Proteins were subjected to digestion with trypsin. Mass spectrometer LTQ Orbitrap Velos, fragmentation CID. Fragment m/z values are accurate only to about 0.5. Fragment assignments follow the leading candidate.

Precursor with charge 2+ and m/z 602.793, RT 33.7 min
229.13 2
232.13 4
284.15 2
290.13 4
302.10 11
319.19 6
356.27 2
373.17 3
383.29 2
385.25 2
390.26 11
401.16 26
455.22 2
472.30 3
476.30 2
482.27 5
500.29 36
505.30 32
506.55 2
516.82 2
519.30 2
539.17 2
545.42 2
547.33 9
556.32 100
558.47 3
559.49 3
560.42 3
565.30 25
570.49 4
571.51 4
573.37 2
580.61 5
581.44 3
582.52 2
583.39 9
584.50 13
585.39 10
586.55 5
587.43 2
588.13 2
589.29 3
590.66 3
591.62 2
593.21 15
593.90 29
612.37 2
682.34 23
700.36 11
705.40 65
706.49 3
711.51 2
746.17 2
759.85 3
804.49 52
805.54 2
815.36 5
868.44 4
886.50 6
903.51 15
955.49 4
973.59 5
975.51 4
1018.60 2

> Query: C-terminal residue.
G (glycine).

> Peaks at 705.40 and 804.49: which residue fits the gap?
The spacing comes out at 99.09. That corresponds to valine (V), residue mass 99.07.

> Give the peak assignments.
232.13 is y2+ | 284.15 is b3-H2O+ | 302.10 is b3+ | 319.19 is y3+ | 383.29 is b4-H2O+ | 390.26 is y4+ | 401.16 is b4+ | 472.30 is a5+ | 482.27 is b5-H2O+ | 500.29 is b5+ | 505.30 is y5+ | 545.42 is y11++ | 556.32 is b11-H2O++ | 565.30 is b11++ | 583.39 is b6-H2O+ | 593.90 is precursor-H2O++ | 682.34 is b7-H2O+ | 700.36 is b7+ | 705.40 is y7+ | 706.49 is y7+ iso1 | 804.49 is y8+ | 805.54 is y8+ iso1 | 815.36 is b8+ | 868.44 is b9-H2O+ | 903.51 is y9+ | 955.49 is b10-H2O+ | 973.59 is b10+

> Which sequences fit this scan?
DGEVVTVDASRG (confidence 99%)

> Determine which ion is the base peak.
For m/z 556.32, the assignment is b11-H2O++: the first 11 residues (DGEVVTVDASR), charge 2+ after loss of water.